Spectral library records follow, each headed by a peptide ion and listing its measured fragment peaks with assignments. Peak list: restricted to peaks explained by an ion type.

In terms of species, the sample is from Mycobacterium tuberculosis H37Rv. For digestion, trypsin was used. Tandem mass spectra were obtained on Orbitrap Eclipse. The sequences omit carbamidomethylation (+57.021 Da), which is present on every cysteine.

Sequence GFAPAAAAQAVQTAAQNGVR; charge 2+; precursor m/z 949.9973
• 120.081|19.65 [Imm-F]
• 141.102|31.48 [int AP-CO]
• 143.118|20.74 [int AV-CO]
• 169.097|54.09 [int AP]
• 171.113|12.28 [int AV]
• 175.119|43.41 [y1]
• 177.102|45.45 [a2]
• 200.103|12.72 [int AQ]
• 205.097|19.76 [b2]
• 240.134|100.00 [int APA]
• 271.141|19.72 [int AAQ]
• 276.135|22.49 [b3]
• 311.172|77.95 [int APAA]
• 342.179|14.18 [int AAAQ]
• 373.189|18.89 [b4]
• 382.210|33.13 [int PAAAA]
• 416.230|11.00 [a5]
• 428.228|18.24 [y4-NH3]
• 444.225|18.21 [b5]
• 445.251|16.34 [y4]
• 487.270|12.98 [a6]
• 510.268|25.66 [int PAAAAQ]
• 515.263|17.92 [b6]
• 558.305|12.85 [a7]
• 573.310|16.43 [y5]
• 586.299|12.05 [b7]
• 644.350|24.52 [y6]
• 715.385|30.63 [y7]
• 816.435|43.41 [y8]
• 927.469|18.80 [y9-NH3]
• 944.492|67.85 [y9]
• 1043.561|86.04 [y10]
• 1114.598|87.59 [y11]
• 1225.631|24.36 [y12-NH3]
• 1242.661|68.54 [y12]
• 1313.694|66.15 [y13]
• 1384.730|54.01 [y14]
• 1455.769|15.10 [y15]
• 1456.776|18.91 [y15 isotope]
Confidence: 99%

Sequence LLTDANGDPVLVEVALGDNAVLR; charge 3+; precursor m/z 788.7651
• 175.119|7.05 [y1]
• 185.165|3.63 [int VL-CO]
• 199.180|6.92 [a2]
• 201.123|3.91 [int VE-CO]
• 213.160|3.99 [int VL]
• 227.176|5.23 [b2]
• 229.119|11.32 [int VE]
• 288.204|5.78 [y2]
• 300.156|2.12 [int EVA]
• 310.213|2.48 [b3-H2O]
• 328.187|2.33 [int VEV]
• 342.203|5.45 [int LVE]
• 358.137|2.02 [int DANG]
• 387.272|3.29 [y3]
• 401.203|1.63 [int LTDA]
• 458.310|2.82 [y4]
• 514.289|3.20 [b5]
• 538.323|3.71 [int PVLVE]
• 572.353|18.33 [y5]
• 628.333|1.85 [b6]
• 687.380|15.95 [y6]
• 727.377|3.37 [y7-NH3]
• 744.402|100.00 [y7]
• 782.369|3.20 [b8-H2O]
• 800.380|12.85 [b8]
• 857.485|43.53 [y8]
• 897.431|1.68 [b9]
• 911.500|1.71 [y9-NH3]
• 928.522|37.60 [y9]
• 978.492|4.70 [b10-H2O]
• 979.479|6.86 [b10-NH3]
• 996.500|25.29 [b10]
• 1027.589|13.54 [y10]
• 1091.572|4.35 [b11-H2O]
• 1092.566|6.38 [b11-NH3]
• 1109.582|25.78 [b11]
• 1156.631|11.74 [y11]
• 1191.633|1.69 [b12-NH3]
• 1208.649|4.14 [b12]
• 1255.700|4.64 [y12]
• 1320.673|1.94 [b13-NH3]
• 1337.692|7.76 [b13]
Confidence: 99%

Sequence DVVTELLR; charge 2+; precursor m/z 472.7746
• 158.093|13.96 [y1-NH3]
• 173.129|5.82 [int VT-CO]
• 175.119|43.90 [y1]
• 183.113|6.05 [int VT-H2O]
• 187.108|100.00 [a2]
• 201.124|6.03 [int VT]
• 215.103|20.06 [b2]
• 231.097|5.07 [int TE]
• 271.178|9.09 [y2-NH3]
• 288.203|6.84 [y2]
• 344.180|4.60 [int TEL]
• 401.289|14.44 [y3]
• 530.331|17.63 [y4]
• 631.379|66.11 [y5]
• 712.439|5.83 [y6-H2O]
• 730.448|78.27 [y6]
Confidence: 99%

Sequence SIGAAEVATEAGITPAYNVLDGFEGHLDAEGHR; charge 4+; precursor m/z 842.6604
• 120.081|15.42 [Imm-F]
• 136.076|14.79 [Imm-Y]
• 173.128|55.47 [a2]
• 175.118|21.29 [y1]
• 201.123|22.27 [b2]
• 258.144|18.11 [b3]
• 369.198|14.78 [y3]
• 446.204|14.38 [int PAYN]
• 569.279|26.33 [y5]
• 662.808|15.74 [y12^2]
• 684.305|17.26 [y6]
• 699.365|14.74 [b8]
• 720.325|26.41 [y13^2]
• 776.862|18.52 [y14^2]
• 777.363|27.40 [y14^2 isotope]
• 797.387|19.75 [y7]
• 916.423|25.60 [y8-H2O]
• 964.946|19.69 [y17^2]
• 965.456|29.22 [y17^2 isotope]
• 1000.472|16.74 [y18^2]
• 1039.511|18.73 [b12-H2O]
• 1040.499|25.24 [y19-NH3^2]
• 1048.993|100.00 [y19^2]
• 1057.524|19.18 [b12]
• 1099.522|36.98 [y20^2]
• 1324.601|30.58 [y12]
Confidence: 99%